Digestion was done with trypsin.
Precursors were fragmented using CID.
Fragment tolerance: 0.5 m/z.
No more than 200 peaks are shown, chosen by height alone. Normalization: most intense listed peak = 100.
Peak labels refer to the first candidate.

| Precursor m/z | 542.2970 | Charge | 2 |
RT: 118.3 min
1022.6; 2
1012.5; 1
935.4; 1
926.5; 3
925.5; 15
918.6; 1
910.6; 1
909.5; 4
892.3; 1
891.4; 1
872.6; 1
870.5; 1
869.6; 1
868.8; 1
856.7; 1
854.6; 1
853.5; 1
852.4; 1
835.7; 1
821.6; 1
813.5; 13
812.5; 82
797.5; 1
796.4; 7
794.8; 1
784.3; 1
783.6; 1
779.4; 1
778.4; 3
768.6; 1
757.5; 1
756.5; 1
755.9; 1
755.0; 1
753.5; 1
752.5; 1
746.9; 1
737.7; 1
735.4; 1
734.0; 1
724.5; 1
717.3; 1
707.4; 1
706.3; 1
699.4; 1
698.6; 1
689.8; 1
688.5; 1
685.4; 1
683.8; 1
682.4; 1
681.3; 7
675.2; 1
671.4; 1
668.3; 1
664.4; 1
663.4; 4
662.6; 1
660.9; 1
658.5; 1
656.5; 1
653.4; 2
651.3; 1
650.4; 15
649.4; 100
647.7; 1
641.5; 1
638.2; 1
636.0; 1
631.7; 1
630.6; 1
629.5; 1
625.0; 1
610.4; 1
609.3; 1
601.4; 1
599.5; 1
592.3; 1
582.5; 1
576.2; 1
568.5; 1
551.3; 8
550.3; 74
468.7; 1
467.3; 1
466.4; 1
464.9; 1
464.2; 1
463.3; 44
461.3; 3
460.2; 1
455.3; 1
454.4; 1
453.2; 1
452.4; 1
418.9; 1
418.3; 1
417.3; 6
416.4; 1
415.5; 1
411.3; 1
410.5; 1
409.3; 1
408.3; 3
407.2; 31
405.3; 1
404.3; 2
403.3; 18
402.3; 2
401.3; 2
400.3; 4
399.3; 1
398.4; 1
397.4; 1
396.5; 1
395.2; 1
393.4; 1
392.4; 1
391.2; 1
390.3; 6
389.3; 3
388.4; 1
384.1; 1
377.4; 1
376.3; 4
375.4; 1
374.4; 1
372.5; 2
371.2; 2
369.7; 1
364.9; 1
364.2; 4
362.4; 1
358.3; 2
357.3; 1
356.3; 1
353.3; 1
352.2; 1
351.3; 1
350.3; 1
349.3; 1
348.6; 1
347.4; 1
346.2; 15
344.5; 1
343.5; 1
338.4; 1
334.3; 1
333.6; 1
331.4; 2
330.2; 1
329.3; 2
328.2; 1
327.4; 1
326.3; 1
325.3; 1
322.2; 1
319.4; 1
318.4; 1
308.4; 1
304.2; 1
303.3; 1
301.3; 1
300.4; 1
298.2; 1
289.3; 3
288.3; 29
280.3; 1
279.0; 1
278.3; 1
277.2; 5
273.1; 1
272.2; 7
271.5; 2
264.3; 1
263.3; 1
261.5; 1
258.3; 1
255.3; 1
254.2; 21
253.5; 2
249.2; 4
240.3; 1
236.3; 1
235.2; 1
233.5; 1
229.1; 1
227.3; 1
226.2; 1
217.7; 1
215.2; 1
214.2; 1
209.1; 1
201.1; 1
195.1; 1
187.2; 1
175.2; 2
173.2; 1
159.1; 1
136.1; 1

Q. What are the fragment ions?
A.
288.3,y2
403.3,y3
550.3,y4
649.4,y5
812.5,y6
925.5,y7
463.3,y7(2+)
272.2,b3
681.3,b6
796.4,b7
909.5,b8
254.2,b3-H2O
417.3,b4-H2O
663.4,b6-H2O
778.4,b7-H2O
404.3,y3 13C
418.3,b4-H2O 13C
551.3,y4 13C
650.4,y5 13C
664.4,b6-H2O 13C
682.4,b6 13C
779.4,b7-H2O 13C
797.5,b7 13C
813.5,y6 13C
910.6,b8 13C
926.5,y7 13C

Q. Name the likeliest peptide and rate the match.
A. ASLYVFDLR
Match confidence: 0.99

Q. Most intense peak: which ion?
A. Ion y5 is the peak at m/z 649.4: the last 5 residues (VFDLR), charge 1+.

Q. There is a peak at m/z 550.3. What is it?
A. You are looking at y4 at m/z 550.3, which corresponds to the last 4 residues (FDLR), charge 1+.

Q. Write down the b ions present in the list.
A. b3, b6, b7 and b8.

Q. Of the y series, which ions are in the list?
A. y2, y3, y4, y5, y6 and y7.